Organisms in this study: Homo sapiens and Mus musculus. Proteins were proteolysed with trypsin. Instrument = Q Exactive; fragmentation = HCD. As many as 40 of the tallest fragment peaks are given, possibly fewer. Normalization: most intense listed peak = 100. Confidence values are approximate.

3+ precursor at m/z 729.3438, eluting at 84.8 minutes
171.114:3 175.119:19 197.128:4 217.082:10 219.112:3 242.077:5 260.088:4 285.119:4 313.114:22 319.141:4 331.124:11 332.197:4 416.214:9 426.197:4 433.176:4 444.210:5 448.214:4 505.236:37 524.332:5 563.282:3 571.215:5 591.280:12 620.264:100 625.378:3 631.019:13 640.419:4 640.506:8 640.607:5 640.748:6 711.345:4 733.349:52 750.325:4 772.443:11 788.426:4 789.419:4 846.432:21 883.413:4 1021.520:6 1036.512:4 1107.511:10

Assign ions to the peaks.
175.119: y1 +R
448.214: y4 +GSE
505.236: y5 +G
620.264: y6 +N(deam)
733.349: y7 +I
846.432: y8 +L
1107.511: y10 +NM(ox)
260.088: b3 +GDS
331.124: b4 +A
444.210: b5 +L
591.280: b6 +F
242.077: b3-H2O
313.114: b4-H2O
426.197: b5-H2O
416.214: a5
563.282: a6
171.114: int(AV)
217.082: int(SE)
219.112: int(FA)
319.141: int(NGF)
332.197: int(ALF)

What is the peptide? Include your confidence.
GDSALFAVNGFNM(ox)LIN(deam)GGSER (near certain)

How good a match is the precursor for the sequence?
The calculated m/z is 729.3443, so the error is -0.6 ppm.